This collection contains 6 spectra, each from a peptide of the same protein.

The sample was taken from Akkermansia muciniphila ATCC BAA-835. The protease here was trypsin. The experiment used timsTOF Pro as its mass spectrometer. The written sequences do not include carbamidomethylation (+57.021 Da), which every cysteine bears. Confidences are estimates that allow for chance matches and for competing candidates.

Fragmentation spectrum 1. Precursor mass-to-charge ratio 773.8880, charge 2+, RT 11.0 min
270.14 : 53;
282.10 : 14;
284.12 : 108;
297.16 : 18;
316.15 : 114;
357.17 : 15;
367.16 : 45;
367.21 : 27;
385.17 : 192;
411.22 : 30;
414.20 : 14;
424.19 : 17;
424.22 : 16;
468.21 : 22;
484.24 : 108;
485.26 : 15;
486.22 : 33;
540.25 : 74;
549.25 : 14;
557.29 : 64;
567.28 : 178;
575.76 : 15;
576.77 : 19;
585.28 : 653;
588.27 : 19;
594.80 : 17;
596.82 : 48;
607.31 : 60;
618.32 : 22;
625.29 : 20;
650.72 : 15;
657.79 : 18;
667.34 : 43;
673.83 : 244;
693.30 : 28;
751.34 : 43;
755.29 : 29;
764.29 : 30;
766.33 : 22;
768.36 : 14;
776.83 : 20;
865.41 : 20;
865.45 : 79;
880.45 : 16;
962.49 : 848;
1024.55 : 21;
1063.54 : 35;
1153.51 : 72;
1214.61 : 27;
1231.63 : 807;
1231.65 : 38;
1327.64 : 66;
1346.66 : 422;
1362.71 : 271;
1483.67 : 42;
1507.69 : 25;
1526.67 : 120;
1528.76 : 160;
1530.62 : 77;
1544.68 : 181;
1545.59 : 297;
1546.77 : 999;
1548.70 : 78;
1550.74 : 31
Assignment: TVDPATPPTGQAYTK
Reliability: 99%
Peak assignments: 411.22 y(3), 667.34 y(6), 865.45 y(8), 962.49 y(9), 1063.54 y(10), 1231.63 y(12), 1346.66 y(13), 673.83 y(13)++, 316.15 b(3), 484.24 b(5), 585.28 b(6), 880.45 b(9), 424.22 y(8)-H2O++, 1214.61 y(12)-NH3, 607.31 y(12)-H2O++, 567.28 b(6)-H2O, 557.29 a(6), 1546.77 prec, 270.14 internal PAT, 284.12 internal DPA, 385.17 internal DPAT

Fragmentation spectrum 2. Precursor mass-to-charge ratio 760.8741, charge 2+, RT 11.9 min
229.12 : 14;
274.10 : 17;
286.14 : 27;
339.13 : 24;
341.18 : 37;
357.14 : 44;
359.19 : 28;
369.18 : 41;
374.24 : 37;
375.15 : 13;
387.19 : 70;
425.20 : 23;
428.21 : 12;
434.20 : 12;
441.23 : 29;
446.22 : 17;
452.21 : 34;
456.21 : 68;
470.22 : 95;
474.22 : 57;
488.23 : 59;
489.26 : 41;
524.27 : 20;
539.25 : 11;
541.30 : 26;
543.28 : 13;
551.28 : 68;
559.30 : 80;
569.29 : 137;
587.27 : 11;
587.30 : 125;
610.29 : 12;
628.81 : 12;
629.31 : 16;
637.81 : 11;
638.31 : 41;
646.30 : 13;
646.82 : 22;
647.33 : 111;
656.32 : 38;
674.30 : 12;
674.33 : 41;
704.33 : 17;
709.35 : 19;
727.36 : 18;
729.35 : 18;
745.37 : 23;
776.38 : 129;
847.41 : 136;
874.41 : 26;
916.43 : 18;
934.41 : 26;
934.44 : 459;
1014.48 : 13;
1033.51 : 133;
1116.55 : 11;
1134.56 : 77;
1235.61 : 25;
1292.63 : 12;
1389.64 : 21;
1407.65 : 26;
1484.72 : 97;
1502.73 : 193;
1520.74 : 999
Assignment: LDGTTVSAESADLNK
Reliability: 99%
Peak assignments: 374.24 y(3), 489.26 y(4), 647.33 y(6), 776.38 y(7), 847.41 y(8), 934.44 y(9), 1033.51 y(10), 1134.56 y(11), 1235.61 y(12), 1292.63 y(13), 646.82 y(13)++, 1407.65 y(14), 704.33 y(14)++, 229.12 b(2), 286.14 b(3), 387.19 b(4), 488.23 b(5), 587.30 b(6), 674.33 b(7), 745.37 b(8), 874.41 b(9), 543.28 y(5)-NH3, 916.43 y(9)-H2O, 1116.55 y(11)-H2O, 637.81 y(13)-H2O++, 638.31 y(13)-NH3++, 1389.64 y(14)-H2O, 369.18 b(4)-H2O, 470.22 b(5)-H2O, 569.29 b(6)-H2O, 656.32 b(7)-H2O, 727.36 b(8)-H2O, 1014.48 b(11)-H2O, 359.19 a(4), 559.30 a(6), 1520.74 prec, 274.10 internal DGT, 375.15 internal DGTT

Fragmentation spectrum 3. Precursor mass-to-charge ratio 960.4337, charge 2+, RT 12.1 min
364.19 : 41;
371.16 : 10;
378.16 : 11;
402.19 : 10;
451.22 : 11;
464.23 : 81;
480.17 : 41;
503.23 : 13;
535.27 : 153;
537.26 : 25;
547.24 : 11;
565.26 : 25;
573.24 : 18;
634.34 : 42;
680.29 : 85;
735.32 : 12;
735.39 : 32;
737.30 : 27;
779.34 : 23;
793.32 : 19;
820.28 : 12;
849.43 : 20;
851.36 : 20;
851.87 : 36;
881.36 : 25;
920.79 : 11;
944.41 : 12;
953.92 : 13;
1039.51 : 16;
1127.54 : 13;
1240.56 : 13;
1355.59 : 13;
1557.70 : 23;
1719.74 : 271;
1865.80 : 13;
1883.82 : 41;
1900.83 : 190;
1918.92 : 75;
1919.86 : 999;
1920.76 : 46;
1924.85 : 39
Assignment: TVYSNDGGSW[Trp->Kynurenin]NTVASTEK
Reliability: 90%
Peak assignments: 464.23 y(4), 535.27 y(5), 634.34 y(6), 735.39 y(7), 849.43 y(8), 1039.51 y(9), 1240.56 y(12), 1355.59 y(13), 735.32 y(14)++, 1719.74 y(16), 364.19 b(3), 451.22 b(4), 565.26 b(5), 680.29 b(6), 737.30 b(7), 881.36 b(9), 851.36 y(16)-H2O++, 851.87 y(16)-NH3++, 537.26 a(5), 1919.86 prec, 480.17 internal YSND

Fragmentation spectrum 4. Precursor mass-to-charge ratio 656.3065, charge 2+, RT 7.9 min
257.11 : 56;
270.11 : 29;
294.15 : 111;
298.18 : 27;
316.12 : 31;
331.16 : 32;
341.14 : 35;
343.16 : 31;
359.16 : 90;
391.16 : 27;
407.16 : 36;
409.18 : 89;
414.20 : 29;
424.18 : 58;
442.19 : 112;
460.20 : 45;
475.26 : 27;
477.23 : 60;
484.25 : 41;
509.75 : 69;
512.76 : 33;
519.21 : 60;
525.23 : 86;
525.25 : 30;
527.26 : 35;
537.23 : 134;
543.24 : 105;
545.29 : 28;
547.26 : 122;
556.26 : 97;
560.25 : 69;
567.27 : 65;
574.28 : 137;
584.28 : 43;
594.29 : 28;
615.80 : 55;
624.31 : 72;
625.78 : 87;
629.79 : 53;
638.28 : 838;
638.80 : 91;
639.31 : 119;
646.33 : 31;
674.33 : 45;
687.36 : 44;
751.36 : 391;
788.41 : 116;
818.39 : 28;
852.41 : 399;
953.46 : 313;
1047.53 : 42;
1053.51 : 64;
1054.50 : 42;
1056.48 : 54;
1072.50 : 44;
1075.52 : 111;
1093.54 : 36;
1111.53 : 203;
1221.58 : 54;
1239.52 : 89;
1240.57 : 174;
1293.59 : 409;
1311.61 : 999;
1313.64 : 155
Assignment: AEGTTTITQDM[Oxidation]K
Reliability: 99%
Peak assignments: 294.15 y(2), 409.18 y(3), 537.23 y(4), 638.28 y(5), 751.36 y(6), 852.41 y(7), 953.46 y(8), 477.23 y(8)++, 1054.50 y(9), 1111.53 y(10), 556.26 y(10)++, 1240.57 y(11), 359.16 b(4), 460.20 b(5), 674.33 b(7), 391.16 y(3)-H2O, 574.28 y(5)-CH4SO, 687.36 y(6)-CH4SO, 788.41 y(7)-CH4SO, 1047.53 y(10)-CH4SO, 547.26 y(10)-H2O++, 341.14 b(4)-H2O, 442.19 b(5)-H2O, 543.24 b(6)-H2O, 331.16 a(4), 624.31 prec-CH4SO++, 1311.61 prec

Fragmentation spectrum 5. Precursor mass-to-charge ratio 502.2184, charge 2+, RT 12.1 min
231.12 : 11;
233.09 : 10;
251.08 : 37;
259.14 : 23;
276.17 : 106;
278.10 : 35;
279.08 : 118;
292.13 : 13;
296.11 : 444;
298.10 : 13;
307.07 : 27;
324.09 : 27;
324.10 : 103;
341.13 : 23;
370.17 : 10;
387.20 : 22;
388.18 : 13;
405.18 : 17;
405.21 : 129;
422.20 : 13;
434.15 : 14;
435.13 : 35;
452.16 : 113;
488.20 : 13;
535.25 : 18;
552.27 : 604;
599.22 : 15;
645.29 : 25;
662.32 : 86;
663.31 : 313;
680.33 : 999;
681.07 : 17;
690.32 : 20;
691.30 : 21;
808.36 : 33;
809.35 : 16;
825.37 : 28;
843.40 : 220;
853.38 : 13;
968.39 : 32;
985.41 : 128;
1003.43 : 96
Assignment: CYQFETR
Reliability: 99%
Peak assignments: 276.17 y(2), 405.21 y(3), 552.27 y(4), 680.33 y(5), 843.40 y(6), 422.20 y(6)++, 324.10 b(2), 452.16 b(3), 599.22 b(4), 259.14 y(2)-NH3, 387.20 y(3)-H2O, 388.18 y(3)-NH3, 535.25 y(4)-NH3, 662.32 y(5)-H2O, 663.31 y(5)-NH3, 434.15 b(3)-H2O, 435.13 b(3)-NH3, 296.11 a(2), 1003.43 prec, 292.13 internal YQ, 405.18 internal QFE

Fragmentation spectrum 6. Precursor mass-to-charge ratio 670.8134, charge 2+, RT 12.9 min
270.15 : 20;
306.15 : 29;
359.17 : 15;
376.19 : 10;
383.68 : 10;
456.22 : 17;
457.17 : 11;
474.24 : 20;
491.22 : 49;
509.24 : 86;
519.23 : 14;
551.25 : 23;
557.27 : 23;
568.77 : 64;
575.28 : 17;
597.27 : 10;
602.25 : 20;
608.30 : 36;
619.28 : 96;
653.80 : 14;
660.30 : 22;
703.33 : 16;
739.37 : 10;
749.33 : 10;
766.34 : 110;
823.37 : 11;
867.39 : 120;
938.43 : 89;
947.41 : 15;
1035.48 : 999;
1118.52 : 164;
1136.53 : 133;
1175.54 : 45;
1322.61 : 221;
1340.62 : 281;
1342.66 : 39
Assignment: FGTPATFQDNSR
Reliability: 99%
Peak assignments: 376.19 y(3), 491.22 y(4), 619.28 y(5), 766.34 y(6), 383.68 y(6)++, 867.39 y(7), 938.43 y(8), 1035.48 y(9), 1136.53 y(10), 568.77 y(10)++, 597.27 y(11)++, 306.15 b(3), 474.24 b(5), 575.28 b(6), 359.17 y(3)-NH3, 602.25 y(5)-NH3, 749.33 y(6)-NH3, 509.24 y(9)-H2O++, 1118.52 y(10)-H2O, 1175.54 y(11)-H2O, 456.22 b(5)-H2O, 557.27 b(6)-H2O, 947.41 b(9)-H2O, 1340.62 prec, 270.15 internal TPA, 660.30 internal PATFQD

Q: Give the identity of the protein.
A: Outer membrane autotransporter barrel domain protein (Amuc_0687, B2UPY9).

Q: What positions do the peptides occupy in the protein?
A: TVDPATPPTGQAYTK (177-191), LDGTTVSAESADLNK (301-315), TVYSNDGGSWNTVASTEK (316-333), FGTPATFQDNSR (582-593), AEGTTTITQDMK (646-657), CYQFETR (1022-1028).

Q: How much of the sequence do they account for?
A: covered=79; length=1044 residues; coverage=8%